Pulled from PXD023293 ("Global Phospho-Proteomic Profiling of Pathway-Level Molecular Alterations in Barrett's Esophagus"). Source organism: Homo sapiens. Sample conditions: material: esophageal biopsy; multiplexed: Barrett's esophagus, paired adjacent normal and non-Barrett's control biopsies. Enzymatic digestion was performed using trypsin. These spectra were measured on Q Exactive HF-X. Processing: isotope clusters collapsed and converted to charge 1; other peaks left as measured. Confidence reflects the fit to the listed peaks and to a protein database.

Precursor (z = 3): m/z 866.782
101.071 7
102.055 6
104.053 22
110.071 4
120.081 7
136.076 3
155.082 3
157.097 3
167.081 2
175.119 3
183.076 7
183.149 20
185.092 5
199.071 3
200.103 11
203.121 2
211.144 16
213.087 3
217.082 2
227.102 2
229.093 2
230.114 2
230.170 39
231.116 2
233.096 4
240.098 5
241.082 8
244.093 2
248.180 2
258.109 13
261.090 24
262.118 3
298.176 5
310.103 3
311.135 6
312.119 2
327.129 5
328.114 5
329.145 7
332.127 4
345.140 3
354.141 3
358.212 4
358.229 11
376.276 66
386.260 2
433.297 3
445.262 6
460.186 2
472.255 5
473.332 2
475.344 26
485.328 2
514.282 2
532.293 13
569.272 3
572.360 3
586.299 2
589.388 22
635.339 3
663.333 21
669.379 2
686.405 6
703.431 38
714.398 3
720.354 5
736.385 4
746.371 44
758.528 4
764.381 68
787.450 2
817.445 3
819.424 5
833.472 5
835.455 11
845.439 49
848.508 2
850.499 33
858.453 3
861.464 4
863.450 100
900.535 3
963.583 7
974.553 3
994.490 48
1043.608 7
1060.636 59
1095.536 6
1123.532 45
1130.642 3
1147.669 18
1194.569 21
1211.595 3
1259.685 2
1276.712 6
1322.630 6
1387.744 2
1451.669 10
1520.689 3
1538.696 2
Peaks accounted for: 376.276 (y(1) +K[TMT6plex]); 475.344 (y(2) +V); 589.388 (y(3) +N); 703.431 (y(4) +N); 850.499 (y(5) +F); 963.583 (y(6) +L); 1060.636 (y(7) +P); 1147.669 (y(8) +S); 1276.712 (y(9) +E); 358.229 (b(1) +[TMT6plex]-Q); 445.262 (b(2) +S); 532.293 (b(3) +S); 663.333 (b(4) +M); 764.381 (b(5) +T); 863.450 (b(6) +V); 994.490 (b(7) +M); 1123.532 (b(8) +E); 1194.569 (b(9) +A); 1322.630 (b(10) +Q); 1451.669 (b(11) +E); 1538.696 (b(12) +S); 572.360 (y(3)-17); 686.405 (y(4)-17); 833.472 (y(5)-17); 1043.608 (y(7)-17); 1130.642 (y(8)-17); 1259.685 (y(9)-17); 1387.744 (y(10)-17); 514.282 (b(3)-18); 746.371 (b(5)-18); 845.439 (b(6)-18); 1520.689 (b(12)-18); 635.339 (a(4)); 736.385 (a(5)); 835.455 (a(6)); 1095.536 (a(8)); 157.097 (SP-28 internal); 167.081 (SP-18 internal); 183.149 (PL-28 internal); 185.092 (SP internal); 199.071 (ES-18 internal); 200.103 (AQ internal); 203.121 (VM-28 internal); 211.144 (PL internal); 217.082 (ES internal); 229.093 (NN internal); 230.114 (QE-28 internal); 231.116 (VM internal); 233.096 (MT internal); 240.098 (QE-18 internal); 258.109 (QE internal); 261.090 (ME internal); 262.118 (FN internal); 298.176 (SPL internal); 311.135 (EAQ-18 internal); 327.129 (QES-18 internal); 329.145 (EAQ internal); 332.127 (MEA internal); 345.140 (QES internal); 358.212 (PLF internal); 460.186 (MEAQ internal); 472.255 (PLFN internal); 586.299 (PLFNN internal); 101.071 (imm Q); 102.055 (imm E); 104.053 (imm M); 120.081 (imm F); 230.170 (cleaved tag)
Peptide call: [TMT6plex]-QSSMTVMEAQESPLFNNVK[TMT6plex] [near certain, 99%]
Formula: C106[13C]8H186N26[15N]2O36S2
Intensity explained: 91%
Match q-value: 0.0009
Organism: Homo sapiens
Measured neutral mass: 2597.324 Da